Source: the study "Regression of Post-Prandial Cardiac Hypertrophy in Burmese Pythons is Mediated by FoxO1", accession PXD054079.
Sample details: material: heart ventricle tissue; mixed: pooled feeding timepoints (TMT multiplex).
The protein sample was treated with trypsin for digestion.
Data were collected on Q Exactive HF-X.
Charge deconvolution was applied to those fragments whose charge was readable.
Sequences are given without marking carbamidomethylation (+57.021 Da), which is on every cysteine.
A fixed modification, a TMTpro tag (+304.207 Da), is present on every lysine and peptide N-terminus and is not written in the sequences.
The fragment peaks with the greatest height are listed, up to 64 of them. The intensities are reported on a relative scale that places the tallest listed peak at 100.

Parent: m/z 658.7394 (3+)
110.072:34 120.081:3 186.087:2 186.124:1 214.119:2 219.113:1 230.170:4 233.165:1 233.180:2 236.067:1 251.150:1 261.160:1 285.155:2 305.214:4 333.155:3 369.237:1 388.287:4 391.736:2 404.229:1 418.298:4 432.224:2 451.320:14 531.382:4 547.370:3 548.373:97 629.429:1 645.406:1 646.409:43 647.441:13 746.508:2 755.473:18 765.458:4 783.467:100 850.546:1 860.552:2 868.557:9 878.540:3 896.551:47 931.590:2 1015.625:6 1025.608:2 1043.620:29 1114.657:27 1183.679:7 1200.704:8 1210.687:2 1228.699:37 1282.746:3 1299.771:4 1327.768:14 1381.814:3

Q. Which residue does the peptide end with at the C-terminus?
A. Residue: lysine (K).

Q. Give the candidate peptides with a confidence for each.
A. {"LLDHLFANVVPK": "99%"}

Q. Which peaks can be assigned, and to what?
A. 451.320: y1, 548.373: y2, 647.441: y3, 746.508: y4, 860.552: y5, 931.590: y6, 418.298: b1, 531.382: b2, 646.409: b3, 783.467: b4, 896.551: b5, 1043.620: b6, 1114.657: b7, 1228.699: b8, 1327.768: b9, 629.429: y3-H2O, 765.458: b4-H2O, 878.540: b5-H2O, 1025.608: b6-H2O, 1210.687: b8-H2O, 755.473: a4, 868.557: a5, 1015.625: a6, 1200.704: a8, 1299.771: a9, 186.087: internal AN, 186.124: internal NV-CO, 214.119: internal NV, 219.113: internal FA, 233.165: internal LF-CO, 251.150: internal HL, 261.160: internal LF, 285.155: internal ANV, 333.155: internal FAN, 432.224: internal FANV, 110.072: H immonium, 120.081: F immonium, 305.214: cleaved tag

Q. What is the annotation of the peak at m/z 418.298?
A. m/z 418.298 is due to b1, that is, the first residue (L), charge 1+.

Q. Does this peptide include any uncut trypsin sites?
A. It has none.

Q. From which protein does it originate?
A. L-amino-acid oxidase (DMGDH, A0A9F5N428), residues 559 to 570.